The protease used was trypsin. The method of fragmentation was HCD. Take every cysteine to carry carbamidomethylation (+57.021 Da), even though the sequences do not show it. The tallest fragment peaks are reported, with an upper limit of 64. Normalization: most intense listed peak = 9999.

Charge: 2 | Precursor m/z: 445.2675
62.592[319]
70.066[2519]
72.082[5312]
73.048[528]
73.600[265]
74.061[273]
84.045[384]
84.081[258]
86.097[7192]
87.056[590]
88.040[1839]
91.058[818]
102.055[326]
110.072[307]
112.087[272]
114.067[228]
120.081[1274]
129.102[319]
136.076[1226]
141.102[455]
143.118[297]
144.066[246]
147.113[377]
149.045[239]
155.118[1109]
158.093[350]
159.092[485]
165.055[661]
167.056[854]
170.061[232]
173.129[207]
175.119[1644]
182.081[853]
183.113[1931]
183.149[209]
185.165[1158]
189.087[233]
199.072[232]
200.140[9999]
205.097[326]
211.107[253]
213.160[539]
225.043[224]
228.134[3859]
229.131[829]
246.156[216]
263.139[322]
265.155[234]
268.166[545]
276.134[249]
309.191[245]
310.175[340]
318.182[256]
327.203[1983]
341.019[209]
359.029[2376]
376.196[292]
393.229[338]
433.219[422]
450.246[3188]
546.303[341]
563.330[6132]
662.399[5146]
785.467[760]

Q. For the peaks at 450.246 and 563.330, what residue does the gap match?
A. Gap 113.084: leucine or isoleucine (L/I), residue mass 113.084.

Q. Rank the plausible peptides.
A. NLVIGFAR 99%

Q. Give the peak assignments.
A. {"72.082": "immonium V", "86.097": "immonium L/I", "87.056": "a1", "112.087": "immonium R-NH3", "120.081": "immonium F", "158.093": "y1-NH3", "175.119": "y1", "185.165": "int. LV-CO", "200.140": "a2", "205.097": "int. GF", "211.107": "b2-NH3", "213.160": "int. LV", "228.134": "b2", "229.131": "y2-NH3", "246.156": "y2", "276.134": "int. GFA", "309.191": "b3-H2O", "310.175": "b3-NH3", "318.182": "int. IGF", "327.203": "b3", "376.196": "y3-NH3", "393.229": "y3", "433.219": "y4-NH3", "450.246": "y4", "546.303": "y5-NH3", "563.330": "y5", "662.399": "y6"}

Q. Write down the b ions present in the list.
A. b2 and b3.

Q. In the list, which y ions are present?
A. y1, y2, y3, y4, y5 and y6.

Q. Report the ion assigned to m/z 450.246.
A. m/z 450.246 corresponds to y4, i.e. the last 4 residues (GFAR), charge 1+.